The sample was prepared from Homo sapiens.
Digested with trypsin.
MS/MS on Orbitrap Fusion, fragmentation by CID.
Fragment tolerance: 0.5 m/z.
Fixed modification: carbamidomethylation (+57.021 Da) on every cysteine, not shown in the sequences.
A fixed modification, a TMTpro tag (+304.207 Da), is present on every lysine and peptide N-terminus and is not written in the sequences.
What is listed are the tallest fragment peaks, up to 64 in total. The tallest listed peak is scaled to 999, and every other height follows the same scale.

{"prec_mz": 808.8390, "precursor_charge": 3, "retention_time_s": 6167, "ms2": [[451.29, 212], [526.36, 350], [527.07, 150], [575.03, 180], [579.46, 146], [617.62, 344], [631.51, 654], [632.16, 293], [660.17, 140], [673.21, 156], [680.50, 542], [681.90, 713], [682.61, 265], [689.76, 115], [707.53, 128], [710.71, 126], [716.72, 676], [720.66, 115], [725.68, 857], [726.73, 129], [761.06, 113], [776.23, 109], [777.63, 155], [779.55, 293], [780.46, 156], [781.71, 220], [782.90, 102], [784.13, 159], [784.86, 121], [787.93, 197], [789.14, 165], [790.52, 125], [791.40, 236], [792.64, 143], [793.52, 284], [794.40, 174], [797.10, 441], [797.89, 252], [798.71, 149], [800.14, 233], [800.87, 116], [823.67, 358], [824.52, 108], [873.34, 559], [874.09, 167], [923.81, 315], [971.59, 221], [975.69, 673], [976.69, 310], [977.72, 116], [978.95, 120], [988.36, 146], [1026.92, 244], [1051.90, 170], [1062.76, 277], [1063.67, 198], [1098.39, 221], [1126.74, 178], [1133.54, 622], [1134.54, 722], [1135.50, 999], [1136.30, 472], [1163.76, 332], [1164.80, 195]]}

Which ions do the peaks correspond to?
451.29 → y1
526.36 → b4++
575.03 → b5++
579.46 → y2
631.51 → b6++
680.50 → y3
681.90 → b7++
725.68 → b8++
779.55 → y4
780.46 → y4 isotope
823.67 → b10++
873.34 → b11++
923.81 → b12++
975.69 → y6
976.69 → y6 isotope
1062.76 → y7
1063.67 → y7 isotope
1163.76 → y8
1164.80 → y8 isotope

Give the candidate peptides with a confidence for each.
SLKNPITSPVVTQK (0.99)